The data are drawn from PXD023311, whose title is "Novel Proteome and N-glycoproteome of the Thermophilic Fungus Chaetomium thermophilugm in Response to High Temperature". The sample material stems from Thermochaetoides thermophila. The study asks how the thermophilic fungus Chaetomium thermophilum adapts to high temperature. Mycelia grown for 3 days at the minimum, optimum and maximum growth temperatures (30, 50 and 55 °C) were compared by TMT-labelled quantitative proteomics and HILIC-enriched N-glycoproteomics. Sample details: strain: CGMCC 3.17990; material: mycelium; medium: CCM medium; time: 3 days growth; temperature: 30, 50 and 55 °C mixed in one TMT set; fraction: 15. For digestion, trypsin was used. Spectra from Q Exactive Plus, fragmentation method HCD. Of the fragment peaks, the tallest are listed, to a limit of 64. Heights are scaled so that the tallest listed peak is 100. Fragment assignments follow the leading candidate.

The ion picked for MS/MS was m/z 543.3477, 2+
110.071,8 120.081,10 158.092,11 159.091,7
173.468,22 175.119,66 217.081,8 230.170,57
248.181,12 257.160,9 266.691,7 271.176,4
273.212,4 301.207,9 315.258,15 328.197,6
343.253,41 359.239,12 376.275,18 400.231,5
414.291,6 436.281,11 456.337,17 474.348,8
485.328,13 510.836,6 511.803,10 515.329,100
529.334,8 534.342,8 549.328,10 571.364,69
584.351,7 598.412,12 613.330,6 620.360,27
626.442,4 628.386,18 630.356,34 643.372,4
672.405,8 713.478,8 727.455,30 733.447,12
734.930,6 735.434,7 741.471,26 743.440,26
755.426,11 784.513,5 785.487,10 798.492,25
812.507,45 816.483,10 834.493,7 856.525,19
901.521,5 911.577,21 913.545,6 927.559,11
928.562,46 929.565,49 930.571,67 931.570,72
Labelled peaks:
- 158.092: y_1-NH3
- 175.119: y_1
- 230.170: cleaved tag
- 271.176: y_2-NH3
- 273.212: a_1
- 301.207: b_1
- 359.239: y_3
- 414.291: b_2
- 485.328: b_3
- 534.342: precursor-H2O++
- 598.412: b_4
- 672.405: y_6
- 727.455: b_5
- 785.487: y_7
- 798.492: b_6
- 911.577: b_7
Best candidate: (+229.16)-AIALEALR
Estimated probability: 99%
Also possible: none in contention
PTMs: a TMT 6/10/11-plex tag on the N-terminus
Calculated mass: 1084.6807 Da
Share of listed intensity explained: 24%
Bond coverage: 7 of 7
Protein: 60S ribosomal protein L10-like protein (CTHT_0063830, G0SEI1)
Location: 146-153
Organism: Chaetomium thermophilum
Measured neutral mass: 1084.681 Da
Stretches of unproven order: none